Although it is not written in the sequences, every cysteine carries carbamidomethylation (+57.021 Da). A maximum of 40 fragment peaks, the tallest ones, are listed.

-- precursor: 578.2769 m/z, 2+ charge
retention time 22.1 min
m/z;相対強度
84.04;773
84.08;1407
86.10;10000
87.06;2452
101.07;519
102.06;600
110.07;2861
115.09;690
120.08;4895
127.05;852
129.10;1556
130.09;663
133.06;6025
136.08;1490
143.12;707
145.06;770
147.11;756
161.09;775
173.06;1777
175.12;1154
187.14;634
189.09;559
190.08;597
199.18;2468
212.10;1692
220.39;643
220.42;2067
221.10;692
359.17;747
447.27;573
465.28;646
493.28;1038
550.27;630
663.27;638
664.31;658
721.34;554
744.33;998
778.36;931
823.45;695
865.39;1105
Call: NPSISSTMYR
Est. probability: 0.30
Peak assignments: 86.10: imm. L/I | 87.06: a1 | 136.08: imm. Y | 175.12: y1 | 212.10: b2 | 744.33: y6

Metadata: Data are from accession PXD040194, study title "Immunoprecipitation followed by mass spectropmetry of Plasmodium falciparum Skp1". The sample analysed here came from Plasmodium falciparum 3D7. Digestion of the proteins employed trypsin. Tandem mass spectra were obtained on Q Exactive HF by means of HCD fragmentation.